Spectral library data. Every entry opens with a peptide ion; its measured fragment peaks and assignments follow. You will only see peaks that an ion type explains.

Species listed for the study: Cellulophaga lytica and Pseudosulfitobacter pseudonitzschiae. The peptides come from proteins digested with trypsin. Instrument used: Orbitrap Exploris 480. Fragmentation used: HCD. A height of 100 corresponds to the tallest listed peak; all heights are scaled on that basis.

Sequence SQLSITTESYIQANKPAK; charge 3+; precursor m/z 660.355
129.102	45	y(1)-H2O
130.086	18	y(1)-NH3
136.076	18	Y immonium
147.113	47	y(1)
199.071	11	b(2)-NH3
201.124	13	y(2)-NH3
216.098	100	b(2)
218.150	21	y(2)
315.203	21	y(3)
329.182	13	b(3)
624.829	9	y(11)^2+
628.381	22	y(6)
675.359	15	y(12)^2+
725.882	45	y(13)^2+
739.413	11	y(7)-NH3
756.439	26	y(7)
782.426	21	y(14)^2+
825.939	40	y(15)^2+
869.524	23	y(8)
882.484	38	y(16)^2+
1032.586	15	y(9)
1119.619	32	y(10)
1206.602	89	b(11)-NH3
1248.662	16	y(11)
1349.711	13	y(12)
1450.755	10	y(13)
Conf.: 0.99

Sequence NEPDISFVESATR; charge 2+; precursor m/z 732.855
102.055	9	E immonium
120.080	6	F immonium
175.119	6	y(1)
185.092	5	int PD-CO
201.125	3	int IS
213.087	39	int PD
216.098	33	a(2)
226.083	14	b(2)-H2O
244.091	20	b(2)
326.171	22	int PDI
341.147	5	b(3)
413.204	8	int PDIS
434.239	24	y(4)
456.174	3	b(4)
560.271	6	int PDISF
563.279	24	y(5)
602.304	7	y(11)-H2O^2+
611.309	59	y(11)^2+
662.347	33	y(6)
809.416	39	y(7)
878.432	4	y(8)-H2O
896.448	95	y(8)
1009.533	36	y(9)
1124.559	25	y(10)
1221.613	100	y(11)
Conf.: 0.99

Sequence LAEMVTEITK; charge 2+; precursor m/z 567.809
102.055	9	E immonium
104.053	3	M immonium
129.102	8	y(1)-H2O
130.086	4	y(1)-NH3
147.113	8	y(1)
157.134	83	a(2)
173.092	6	int AE-CO
185.128	84	b(2)
187.144	2	int IT-CO
201.087	12	int AE
201.123	2	int VT
215.139	3	int IT
230.151	3	y(2)-H2O
233.096	7	int EM-CO
243.081	2	int EM-H2O
248.161	21	y(2)
261.091	8	int EM
286.176	3	a(3)
296.163	1	b(3)-H2O
312.157	3	int VTE-H2O
314.172	36	b(3)
330.167	5	int VTE
342.148	3	int EMV-H2O
344.183	5	int TEI
345.707	5	y(6)^2+
360.160	3	int EMV
361.245	20	y(3)
411.227	1	y(7)^2+
417.220	2	a(4)
431.196	4	int AEMV
445.216	8	b(4)
461.208	10	int EMVT
472.278	3	y(4)-H2O
490.289	16	y(4)
573.326	3	y(5)-H2O
591.336	72	y(5)
672.395	3	y(6)-H2O
690.404	69	y(6)
756.360	2	b(7)-H2O
774.372	3	b(7)
803.441	3	y(7)-H2O
821.444	72	y(7)
932.477	16	y(8)-H2O
950.487	100	y(8)
1003.517	3	y(9)-H2O
1021.525	64	y(9)
Conf.: 0.99

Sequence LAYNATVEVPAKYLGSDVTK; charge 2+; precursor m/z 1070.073
129.102	4	y(1)-H2O
136.076	12	Y immonium
147.113	4	y(1)
185.129	5	b(2)
248.161	10	y(2)
278.114	8	int YN
297.194	4	int PAK
347.229	7	y(3)
348.191	4	b(3)
349.151	9	int AYN
420.188	8	int AYNA
434.240	2	a(4)
462.240	8	b(4)
505.277	4	a(5)
516.250	5	b(5)-NH3
533.273	13	b(5)
549.288	4	y(5)
606.312	15	y(6)
616.309	12	b(6)-H2O
617.301	7	b(6)-NH3
634.322	6	b(6)
715.379	15	b(7)-H2O
716.373	8	b(7)-NH3
719.394	11	y(7)
733.391	7	b(7)
803.938	6	y(15)^2+
839.459	5	b(16)^2+
844.419	7	b(8)-H2O
845.417	8	b(8)-NH3
862.430	12	b(8)
882.460	13	y(8)
896.483	10	y(17)^2+
943.495	5	b(9)-H2O
944.477	6	b(9)-NH3
961.499	9	b(9)
978.014	12	y(18)^2+
1010.557	5	y(9)
1013.534	4	y(19)^2+
1061.069	10	p-H2O^2+
1061.569	19	p-NH3^2+
1081.594	4	y(10)
1160.623	5	y(11)-H2O
1178.643	100	y(11)
1260.675	2	y(12)-NH3
1277.710	24	y(12)
1388.759	4	y(13)-H2O
1389.759	5	y(13)-H2O iso1
1406.759	36	y(13)
1505.824	19	y(14)
1606.871	17	y(15)
1677.910	5	b(16)
Conf.: 0.99

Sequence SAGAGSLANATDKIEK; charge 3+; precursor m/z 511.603
101.071	6	int AG-CO
129.066	8	int AG
129.102	13	y(1)-H2O
130.086	4	y(1)-NH3
131.081	100	a(2)
147.113	10	y(1)
159.076	45	b(2)
173.129	3	int SL-CO
186.087	6	int AN
198.087	2	b(3)-H2O
201.124	2	int SL
216.098	24	b(3)
258.145	9	y(2)-H2O
259.141	5	a(4)
273.120	8	int GAGS
276.156	7	y(2)
287.136	3	b(4)
326.146	2	b(5)-H2O
329.183	3	int AGSL
344.155	2	b(5)
386.205	3	int SLAN
389.241	5	y(3)
459.748	5	y(8)^2+
495.267	10	y(9)^2+
517.338	8	y(4)
526.262	3	b(7)-H2O
543.294	2	y(10)-NH3^2+
551.810	9	y(10)^2+
595.325	8	y(11)^2+
597.300	2	b(8)-H2O
614.829	4	y(12)-H2O^2+
615.325	5	y(12)-H2O^2+ iso1
623.836	31	y(12)^2+
632.362	5	y(5)
650.841	2	y(13)-NH3^2+
659.353	9	y(13)^2+
678.863	5	y(14)-H2O^2+
679.358	6	y(14)-NH3^2+
687.865	46	y(14)^2+
714.381	5	y(15)-H2O^2+
723.384	3	y(15)^2+
733.410	16	y(6)
804.447	18	y(7)
901.463	6	y(8)-NH3
918.490	32	y(8)
971.519	5	y(9)-H2O
972.505	8	y(9)-NH3
989.528	39	y(9)
1102.607	8	y(10)
1189.644	2	y(11)
1246.663	3	y(12)
Conf.: 0.99

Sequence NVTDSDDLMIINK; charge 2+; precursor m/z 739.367
129.102	6	y(1)-H2O
130.086	2	y(1)-NH3
147.113	5	y(1)
173.128	1	int VT-CO
186.124	100	a(2)
189.086	1	int TD-CO
197.092	2	b(2)-NH3
201.123	2	int VT
214.119	30	b(2)
217.082	3	int TD
228.134	2	int IN
244.129	2	y(2)-NH3
261.156	17	y(2)
297.155	1	b(3)-H2O
298.141	3	b(3)-NH3
304.114	1	int TDS
315.167	6	b(3)
318.094	1	int DSD
344.144	1	int DDL
360.160	2	int DLM
374.240	19	y(3)
413.165	1	b(4)-NH3
419.140	1	int TDSD
430.193	1	b(4)
431.179	2	int SDDL
433.121	2	int DSDD
472.253	2	y(8)-H2O^2+
473.244	3	int DLMI
475.187	2	int DDLM
487.324	14	y(4)
618.365	9	y(5)
623.804	2	y(11)-H2O^2+
730.353	2	p-H2O^2+
731.452	6	y(6)
747.278	1	b(7)
842.348	1	b(8)-H2O
843.342	2	b(8)-NH3
860.369	2	b(8)
961.505	6	y(8)
973.403	1	b(9)-H2O
991.411	2	b(9)
1048.536	16	y(9)
1145.559	1	y(10)-H2O
1146.536	1	y(10)-NH3
1163.562	19	y(10)
1246.594	4	y(11)-H2O
1264.611	58	y(11)
Conf.: 0.99